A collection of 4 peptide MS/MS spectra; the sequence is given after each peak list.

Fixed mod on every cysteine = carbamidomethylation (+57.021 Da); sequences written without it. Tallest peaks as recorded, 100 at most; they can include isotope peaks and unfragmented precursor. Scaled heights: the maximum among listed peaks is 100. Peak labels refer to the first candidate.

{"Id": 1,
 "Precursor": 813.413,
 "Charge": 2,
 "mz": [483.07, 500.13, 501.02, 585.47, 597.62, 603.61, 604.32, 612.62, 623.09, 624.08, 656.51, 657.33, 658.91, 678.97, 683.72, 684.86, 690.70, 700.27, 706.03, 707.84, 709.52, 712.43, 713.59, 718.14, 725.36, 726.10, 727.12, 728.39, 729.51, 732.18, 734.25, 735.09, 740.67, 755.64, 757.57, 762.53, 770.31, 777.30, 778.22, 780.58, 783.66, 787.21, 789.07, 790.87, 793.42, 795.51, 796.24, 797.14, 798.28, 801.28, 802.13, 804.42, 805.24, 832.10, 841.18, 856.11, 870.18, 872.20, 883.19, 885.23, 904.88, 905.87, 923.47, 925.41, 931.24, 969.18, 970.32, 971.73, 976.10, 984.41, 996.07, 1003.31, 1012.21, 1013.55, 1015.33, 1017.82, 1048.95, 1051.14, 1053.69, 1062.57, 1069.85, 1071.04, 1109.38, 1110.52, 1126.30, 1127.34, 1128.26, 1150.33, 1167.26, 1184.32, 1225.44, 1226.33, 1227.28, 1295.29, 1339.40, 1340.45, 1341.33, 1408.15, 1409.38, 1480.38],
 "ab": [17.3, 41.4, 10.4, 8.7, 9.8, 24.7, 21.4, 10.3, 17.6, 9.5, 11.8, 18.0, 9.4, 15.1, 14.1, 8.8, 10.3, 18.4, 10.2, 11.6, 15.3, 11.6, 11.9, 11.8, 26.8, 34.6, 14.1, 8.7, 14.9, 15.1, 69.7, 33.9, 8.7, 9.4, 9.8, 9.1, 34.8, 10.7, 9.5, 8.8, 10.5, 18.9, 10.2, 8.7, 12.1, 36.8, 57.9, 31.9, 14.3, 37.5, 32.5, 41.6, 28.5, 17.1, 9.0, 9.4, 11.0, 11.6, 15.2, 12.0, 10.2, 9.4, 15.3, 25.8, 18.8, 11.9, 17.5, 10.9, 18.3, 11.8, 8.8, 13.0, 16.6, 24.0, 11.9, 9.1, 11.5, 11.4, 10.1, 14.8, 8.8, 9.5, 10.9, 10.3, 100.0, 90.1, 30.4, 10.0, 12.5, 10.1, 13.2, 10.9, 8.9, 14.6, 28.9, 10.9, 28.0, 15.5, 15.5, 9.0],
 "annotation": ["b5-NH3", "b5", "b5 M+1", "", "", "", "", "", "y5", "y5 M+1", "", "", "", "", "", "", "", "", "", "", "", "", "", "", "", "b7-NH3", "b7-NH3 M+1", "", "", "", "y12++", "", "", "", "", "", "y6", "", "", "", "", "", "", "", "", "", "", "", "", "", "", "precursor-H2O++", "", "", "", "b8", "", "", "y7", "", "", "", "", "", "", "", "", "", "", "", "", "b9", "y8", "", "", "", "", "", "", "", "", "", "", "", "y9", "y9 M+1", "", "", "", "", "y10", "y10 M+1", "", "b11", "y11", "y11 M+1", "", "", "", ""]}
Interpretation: SAQNVNELFYEIAK
How sure: 0.99
Monoisotopic mass: 1624.8097 Da; Bond coverage: 9 of 13; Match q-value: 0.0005; Protein match: Uncharacterized protein (KP509_01G125600, A0A8T2VQF1); Taxon: Ceratopteris richardii

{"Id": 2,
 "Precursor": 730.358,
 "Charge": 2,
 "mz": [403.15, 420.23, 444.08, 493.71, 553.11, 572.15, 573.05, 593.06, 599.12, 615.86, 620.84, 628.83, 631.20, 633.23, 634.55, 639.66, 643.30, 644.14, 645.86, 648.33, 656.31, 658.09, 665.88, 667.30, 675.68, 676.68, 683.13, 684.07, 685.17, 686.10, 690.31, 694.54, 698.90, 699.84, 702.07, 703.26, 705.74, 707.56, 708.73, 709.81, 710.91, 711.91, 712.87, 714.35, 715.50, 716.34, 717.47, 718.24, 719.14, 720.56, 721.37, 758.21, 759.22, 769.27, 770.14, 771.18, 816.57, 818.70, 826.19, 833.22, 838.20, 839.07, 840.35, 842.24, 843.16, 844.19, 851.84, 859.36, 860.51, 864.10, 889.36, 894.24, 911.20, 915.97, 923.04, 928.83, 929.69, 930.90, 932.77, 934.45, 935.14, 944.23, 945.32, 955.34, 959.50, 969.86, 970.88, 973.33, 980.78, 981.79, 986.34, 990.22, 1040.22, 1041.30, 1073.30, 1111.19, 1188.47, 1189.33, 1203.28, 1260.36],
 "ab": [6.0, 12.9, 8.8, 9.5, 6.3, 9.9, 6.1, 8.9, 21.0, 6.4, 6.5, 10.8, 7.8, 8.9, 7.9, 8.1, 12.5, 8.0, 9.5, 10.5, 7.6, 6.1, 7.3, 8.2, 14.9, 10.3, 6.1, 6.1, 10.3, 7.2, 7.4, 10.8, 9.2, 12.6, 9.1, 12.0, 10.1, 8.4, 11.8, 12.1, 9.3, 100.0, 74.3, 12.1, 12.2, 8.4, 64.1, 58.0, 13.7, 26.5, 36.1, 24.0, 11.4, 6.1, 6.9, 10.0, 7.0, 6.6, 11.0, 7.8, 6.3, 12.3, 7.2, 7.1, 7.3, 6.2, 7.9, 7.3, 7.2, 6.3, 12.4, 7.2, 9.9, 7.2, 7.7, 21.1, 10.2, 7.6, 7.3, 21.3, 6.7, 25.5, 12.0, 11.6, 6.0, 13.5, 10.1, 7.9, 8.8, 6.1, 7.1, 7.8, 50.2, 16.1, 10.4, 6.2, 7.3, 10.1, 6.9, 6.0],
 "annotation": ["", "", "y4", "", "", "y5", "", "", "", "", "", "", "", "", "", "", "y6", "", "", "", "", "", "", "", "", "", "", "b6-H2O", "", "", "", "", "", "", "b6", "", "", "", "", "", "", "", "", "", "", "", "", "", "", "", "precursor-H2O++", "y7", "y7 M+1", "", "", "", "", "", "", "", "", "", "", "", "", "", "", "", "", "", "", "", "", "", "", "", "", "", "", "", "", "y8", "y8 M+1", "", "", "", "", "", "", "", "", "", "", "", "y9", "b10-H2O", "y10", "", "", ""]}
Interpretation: EAADEWDAQLLAK
How sure: 0.90
Monoisotopic mass: 1458.6991 Da; Bond coverage: 7 of 12; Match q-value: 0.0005; Protein match: Allene oxide synthase (KP509_07G099700, A0A8T2UHV9); Taxon: Ceratopteris richardii

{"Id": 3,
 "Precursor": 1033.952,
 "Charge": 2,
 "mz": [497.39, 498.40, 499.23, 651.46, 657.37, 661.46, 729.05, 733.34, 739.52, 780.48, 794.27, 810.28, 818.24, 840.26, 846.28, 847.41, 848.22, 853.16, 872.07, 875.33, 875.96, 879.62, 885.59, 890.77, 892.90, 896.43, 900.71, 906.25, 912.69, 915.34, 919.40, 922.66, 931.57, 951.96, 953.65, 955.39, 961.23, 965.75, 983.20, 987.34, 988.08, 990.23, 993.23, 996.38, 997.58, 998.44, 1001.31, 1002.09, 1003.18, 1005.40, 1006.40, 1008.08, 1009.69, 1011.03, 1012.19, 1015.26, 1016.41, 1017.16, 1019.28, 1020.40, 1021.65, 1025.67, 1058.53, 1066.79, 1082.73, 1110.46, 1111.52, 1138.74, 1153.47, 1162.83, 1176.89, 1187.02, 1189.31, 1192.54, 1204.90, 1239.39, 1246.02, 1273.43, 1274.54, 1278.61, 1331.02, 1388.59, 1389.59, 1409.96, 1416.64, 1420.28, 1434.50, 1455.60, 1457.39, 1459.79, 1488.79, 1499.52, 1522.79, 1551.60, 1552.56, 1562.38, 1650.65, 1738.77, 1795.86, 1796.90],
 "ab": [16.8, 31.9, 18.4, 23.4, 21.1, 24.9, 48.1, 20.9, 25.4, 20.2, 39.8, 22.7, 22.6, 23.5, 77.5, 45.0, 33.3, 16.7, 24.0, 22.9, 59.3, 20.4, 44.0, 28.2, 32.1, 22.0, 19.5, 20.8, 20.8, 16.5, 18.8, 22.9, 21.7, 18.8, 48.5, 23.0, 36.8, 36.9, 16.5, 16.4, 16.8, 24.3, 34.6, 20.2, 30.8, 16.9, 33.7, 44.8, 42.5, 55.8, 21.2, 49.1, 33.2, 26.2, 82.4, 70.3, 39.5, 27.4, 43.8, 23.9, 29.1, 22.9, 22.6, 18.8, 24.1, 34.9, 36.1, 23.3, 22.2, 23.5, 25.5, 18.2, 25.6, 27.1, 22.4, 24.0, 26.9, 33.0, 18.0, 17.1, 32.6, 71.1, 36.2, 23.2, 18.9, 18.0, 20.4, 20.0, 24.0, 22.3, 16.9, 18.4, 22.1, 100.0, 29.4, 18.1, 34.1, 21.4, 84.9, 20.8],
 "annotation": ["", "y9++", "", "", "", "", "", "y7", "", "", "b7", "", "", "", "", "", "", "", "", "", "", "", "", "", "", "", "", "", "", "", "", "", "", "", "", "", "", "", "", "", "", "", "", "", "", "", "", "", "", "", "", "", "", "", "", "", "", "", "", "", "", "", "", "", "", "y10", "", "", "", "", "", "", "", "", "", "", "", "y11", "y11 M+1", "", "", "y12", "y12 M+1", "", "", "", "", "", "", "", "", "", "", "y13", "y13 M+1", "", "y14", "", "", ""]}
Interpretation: TPMSVYDYDM(+15.99)DTGESVLK
How sure: 0.90
Monoisotopic mass: 2065.8860 Da; Bond coverage: 7 of 17; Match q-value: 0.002; Protein match: Prolyl endopeptidase (KP509_28G031500, A0A8T2RCL4); Taxon: Ceratopteris richardii

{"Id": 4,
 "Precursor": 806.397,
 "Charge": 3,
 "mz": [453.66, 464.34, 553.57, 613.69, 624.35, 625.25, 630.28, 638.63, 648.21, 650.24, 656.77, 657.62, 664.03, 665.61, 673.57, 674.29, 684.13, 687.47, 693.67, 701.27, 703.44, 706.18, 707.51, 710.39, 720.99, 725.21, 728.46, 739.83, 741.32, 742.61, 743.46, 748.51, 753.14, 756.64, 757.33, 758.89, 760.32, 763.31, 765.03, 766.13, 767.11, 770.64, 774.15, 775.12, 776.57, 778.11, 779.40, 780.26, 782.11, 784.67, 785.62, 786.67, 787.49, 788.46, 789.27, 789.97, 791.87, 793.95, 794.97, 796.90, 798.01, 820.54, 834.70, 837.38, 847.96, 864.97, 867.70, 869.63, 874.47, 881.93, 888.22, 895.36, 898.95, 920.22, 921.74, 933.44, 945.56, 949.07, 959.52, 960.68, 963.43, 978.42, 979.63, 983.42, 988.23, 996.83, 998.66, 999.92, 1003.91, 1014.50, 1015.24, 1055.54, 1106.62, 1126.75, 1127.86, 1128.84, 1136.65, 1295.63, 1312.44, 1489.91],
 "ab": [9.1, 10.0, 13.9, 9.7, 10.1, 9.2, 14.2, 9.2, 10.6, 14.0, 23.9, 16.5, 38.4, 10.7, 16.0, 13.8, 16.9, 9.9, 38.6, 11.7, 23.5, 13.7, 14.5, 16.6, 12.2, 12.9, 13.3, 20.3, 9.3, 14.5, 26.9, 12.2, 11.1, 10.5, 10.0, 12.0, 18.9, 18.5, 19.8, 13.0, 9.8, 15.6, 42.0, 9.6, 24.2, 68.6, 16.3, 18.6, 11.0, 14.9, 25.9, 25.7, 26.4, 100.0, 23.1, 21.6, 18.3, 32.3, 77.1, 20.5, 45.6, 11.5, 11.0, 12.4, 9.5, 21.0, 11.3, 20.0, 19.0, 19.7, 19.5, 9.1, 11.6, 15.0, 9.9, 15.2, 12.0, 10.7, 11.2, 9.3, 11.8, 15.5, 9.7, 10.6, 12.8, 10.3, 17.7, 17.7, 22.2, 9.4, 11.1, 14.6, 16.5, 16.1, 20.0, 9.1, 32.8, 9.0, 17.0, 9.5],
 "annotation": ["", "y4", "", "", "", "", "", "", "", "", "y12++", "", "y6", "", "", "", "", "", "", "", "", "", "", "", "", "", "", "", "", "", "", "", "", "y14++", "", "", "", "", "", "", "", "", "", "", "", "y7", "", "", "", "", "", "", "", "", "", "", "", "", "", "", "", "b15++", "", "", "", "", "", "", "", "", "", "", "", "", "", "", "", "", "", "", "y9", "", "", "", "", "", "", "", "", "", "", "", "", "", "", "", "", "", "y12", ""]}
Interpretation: ALHTIIQEQASM(+15.99)DNANAEAFVK
How sure: 0.90
Monoisotopic mass: 2416.1693 Da; Bond coverage: 6 of 21; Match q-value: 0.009; Protein match: NADPH--cytochrome P450 reductase (KP509_14G071500, A0A8T2T936); Taxon: Ceratopteris richardii

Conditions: This one is from Ceratopteris richardii. Digest: trypsin. The instrument in this experiment was Orbitrap Fusion. Fragment m/z values are accurate only to about 0.5.